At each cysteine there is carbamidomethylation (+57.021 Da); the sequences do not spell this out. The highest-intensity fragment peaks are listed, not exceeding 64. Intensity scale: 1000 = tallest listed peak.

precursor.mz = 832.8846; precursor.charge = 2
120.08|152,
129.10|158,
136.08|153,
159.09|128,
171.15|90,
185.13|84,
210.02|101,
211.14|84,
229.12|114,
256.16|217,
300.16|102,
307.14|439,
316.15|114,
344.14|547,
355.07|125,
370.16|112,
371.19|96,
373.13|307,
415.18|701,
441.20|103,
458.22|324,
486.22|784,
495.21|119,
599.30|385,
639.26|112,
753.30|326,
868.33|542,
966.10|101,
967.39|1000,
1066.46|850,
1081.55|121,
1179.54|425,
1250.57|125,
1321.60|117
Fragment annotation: 307.14 y2+ +CK | 495.21 y4+ +GM | 639.26 y6+ +GS | 753.30 y7+ +N | 868.33 y8+ +D | 967.39 y9+ +V | 1066.46 y10+ +V | 1179.54 y11+ +L | 1250.57 y12+ +A | 1321.60 y13+ +A | 344.14 b3+ +DDI | 415.18 b4+ +A | 486.22 b5+ +A | 599.30 b6+ +L | 129.10 y1-H2O+ | 316.15 a3+ | 458.22 a5+ | 185.13 internal IA | 229.12 internal DI | 256.16 internal IAA | 300.16 internal DIA | 371.19 internal DIAA
Proposed peptide: DDIAALVVDNGSGMCK [99%]
Calculated monoisotopic mass: 1663.7546 Da
Error: +0.1 ppm
Cleavages seen: 10 of 15
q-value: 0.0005
Organism: Homo sapiens
Neutral mass: 1663.755 Da
Termini: one end was not made by the enzyme

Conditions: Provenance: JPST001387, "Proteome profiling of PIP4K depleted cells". This one is from Homo sapiens. Sample conditions: strain: U2OS; material: cells. Digestion of the proteins employed trypsin. Source instrument: Q Exactive.